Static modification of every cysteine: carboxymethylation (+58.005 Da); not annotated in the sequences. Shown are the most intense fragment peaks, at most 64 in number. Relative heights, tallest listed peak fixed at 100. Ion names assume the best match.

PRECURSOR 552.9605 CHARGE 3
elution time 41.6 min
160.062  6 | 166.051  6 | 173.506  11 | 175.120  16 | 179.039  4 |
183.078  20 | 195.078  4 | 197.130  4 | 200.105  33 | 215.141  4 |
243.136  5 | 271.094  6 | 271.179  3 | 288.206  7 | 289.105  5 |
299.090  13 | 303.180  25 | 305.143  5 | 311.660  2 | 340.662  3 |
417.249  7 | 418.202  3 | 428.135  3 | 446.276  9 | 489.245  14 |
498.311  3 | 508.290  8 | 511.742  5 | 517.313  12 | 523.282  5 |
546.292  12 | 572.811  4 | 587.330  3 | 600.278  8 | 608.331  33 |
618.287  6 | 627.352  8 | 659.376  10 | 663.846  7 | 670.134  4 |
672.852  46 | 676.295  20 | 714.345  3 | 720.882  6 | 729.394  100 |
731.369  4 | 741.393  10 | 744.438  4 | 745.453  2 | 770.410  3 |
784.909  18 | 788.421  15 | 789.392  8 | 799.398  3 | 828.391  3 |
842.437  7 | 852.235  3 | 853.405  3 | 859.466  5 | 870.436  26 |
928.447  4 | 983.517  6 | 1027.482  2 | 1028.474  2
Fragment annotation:
  175.120 y1+
  183.078 b2-NH3+
  200.105 b2+
  215.141 int(LE-CO)
  243.136 int(LE)
  271.179 y2-NH3+
  288.206 y2+
  446.276 y4+
  508.290 y9++
  517.313 y5+
  572.811 y10++
  608.331 y11++
  663.846 y12-H2O++
  672.852 y12++
  720.882 y13-NH3++
  729.394 y13++
  744.438 y7+
  784.909 y14-NH3++
  842.437 y8-NH3+
  859.466 y8+
  1027.482 b9+
Peptide matches:
  AQLEAERDNLASALR (very high)
Modified residues: none
Precursor mass error: +0.3 ppm
Share of listed intensity explained: 54%
Bond coverage: 12 of 14
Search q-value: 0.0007
Organism: Mytilus edulis
Observed mass: 1655.860 Da

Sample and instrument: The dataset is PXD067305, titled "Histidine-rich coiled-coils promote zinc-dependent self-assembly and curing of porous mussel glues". The analysed material came from Mytilus edulis. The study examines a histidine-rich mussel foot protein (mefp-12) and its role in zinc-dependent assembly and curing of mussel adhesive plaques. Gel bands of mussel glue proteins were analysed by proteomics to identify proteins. The protease here was trypsin. Spectra were acquired on Orbitrap Fusion.